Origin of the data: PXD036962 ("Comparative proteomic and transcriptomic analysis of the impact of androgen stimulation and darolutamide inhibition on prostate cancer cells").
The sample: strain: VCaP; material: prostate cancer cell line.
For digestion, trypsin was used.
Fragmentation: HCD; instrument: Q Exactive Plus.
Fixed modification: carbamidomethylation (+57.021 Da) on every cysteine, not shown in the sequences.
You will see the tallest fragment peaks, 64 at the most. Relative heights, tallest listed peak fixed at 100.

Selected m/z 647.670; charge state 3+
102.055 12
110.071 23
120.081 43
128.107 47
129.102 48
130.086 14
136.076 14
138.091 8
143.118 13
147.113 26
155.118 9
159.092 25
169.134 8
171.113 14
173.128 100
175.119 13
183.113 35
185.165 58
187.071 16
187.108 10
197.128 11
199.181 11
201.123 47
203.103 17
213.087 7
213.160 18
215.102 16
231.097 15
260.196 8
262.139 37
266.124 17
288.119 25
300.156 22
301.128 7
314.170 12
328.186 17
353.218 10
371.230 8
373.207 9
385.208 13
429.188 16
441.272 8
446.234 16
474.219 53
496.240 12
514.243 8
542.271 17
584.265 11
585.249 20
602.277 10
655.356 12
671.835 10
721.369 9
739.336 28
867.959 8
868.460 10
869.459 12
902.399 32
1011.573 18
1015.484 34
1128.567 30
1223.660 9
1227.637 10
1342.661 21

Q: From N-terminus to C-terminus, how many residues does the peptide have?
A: Length: 17 residues.

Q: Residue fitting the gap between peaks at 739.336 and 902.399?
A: The step is 163.063; tyrosine (Y) has residue mass 163.063 and matches it.

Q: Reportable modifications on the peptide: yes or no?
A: No, none to report.

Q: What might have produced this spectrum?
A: VTEGLVDVILYHQPDDK
Match confidence: 0.99
Other candidates: none

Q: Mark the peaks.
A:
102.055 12 E immonium
110.071 23 H immonium
120.081 43 n/a
128.107 47 n/a
129.102 48 y1-H2O
130.086 14 y1-NH3
136.076 14 Y immonium
138.091 8 n/a
143.118 13 internal GL-CO
147.113 26 y1
155.118 9 n/a
159.092 25 n/a
169.134 8 n/a
171.113 14 internal GL
173.128 100 a2
175.119 13 n/a
183.113 35 b2-H2O
185.165 58 internal LV-CO
187.071 16 internal EG
187.108 10 internal VD-CO
197.128 11 n/a
199.181 11 n/a
201.123 47 b2
203.103 17 internal TE-CO
213.087 7 internal PD
213.160 18 internal LV
215.102 16 internal VD
231.097 15 internal TE
260.196 8 n/a
262.139 37 y2
266.124 17 internal HQ
288.119 25 internal TEG
300.156 22 internal EGL
301.128 7 internal YH
314.170 12 internal VDV
328.186 17 internal LVD
353.218 10 n/a
371.230 8 n/a
373.207 9 n/a
385.208 13 internal GLVD
429.188 16 internal YHQ
441.272 8 internal DVIL
446.234 16 n/a
474.219 53 y4
496.240 12 n/a
514.243 8 n/a
542.271 17 internal LYHQ
584.265 11 y5-H2O
585.249 20 y5-NH3
602.277 10 y5
655.356 12 n/a
671.835 10 y11^2+
721.369 9 y12^2+
739.336 28 y6
867.959 8 n/a
868.460 10 n/a
869.459 12 n/a
902.399 32 y7
1011.573 18 n/a
1015.484 34 y8
1128.567 30 y9
1223.660 9 n/a
1227.637 10 y10
1342.661 21 y11

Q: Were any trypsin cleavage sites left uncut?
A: None.